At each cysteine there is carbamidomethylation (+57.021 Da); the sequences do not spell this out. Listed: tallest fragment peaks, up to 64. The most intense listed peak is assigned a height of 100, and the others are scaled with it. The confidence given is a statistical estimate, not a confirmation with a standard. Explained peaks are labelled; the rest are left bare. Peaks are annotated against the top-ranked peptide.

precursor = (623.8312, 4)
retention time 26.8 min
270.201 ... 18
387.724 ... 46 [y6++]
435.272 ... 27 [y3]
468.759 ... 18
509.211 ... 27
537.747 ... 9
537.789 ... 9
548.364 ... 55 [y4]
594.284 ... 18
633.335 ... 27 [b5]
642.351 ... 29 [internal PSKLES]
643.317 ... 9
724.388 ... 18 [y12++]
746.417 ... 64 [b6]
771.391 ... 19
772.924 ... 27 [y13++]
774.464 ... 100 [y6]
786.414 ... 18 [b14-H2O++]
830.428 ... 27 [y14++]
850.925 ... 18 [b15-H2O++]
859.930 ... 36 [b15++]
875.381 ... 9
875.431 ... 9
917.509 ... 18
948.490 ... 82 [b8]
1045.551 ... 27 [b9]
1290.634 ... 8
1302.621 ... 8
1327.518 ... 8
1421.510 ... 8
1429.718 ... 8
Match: IRYEALSDPSKLESEPELFIR (confidence 90%)
Formula: C112H178N28O36
Theoretical neutral mass: 2491.2959 Da
Precursor mass error: -0.1 ppm
Explained intensity: 75%
Backbone bonds with an ion: 8 of 20
Order not shown by the fragments: I1-A5, S10-E15, P16-E17, F19-R21

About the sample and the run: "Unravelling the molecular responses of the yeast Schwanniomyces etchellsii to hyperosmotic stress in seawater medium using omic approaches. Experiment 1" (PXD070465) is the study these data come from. Conditions of this sample: organism: Schwanniomyces etchellsii; strain: CECT 11406; material: yeast cells. Protease used: trypsin. MS instrument: TripleTOF 6600+.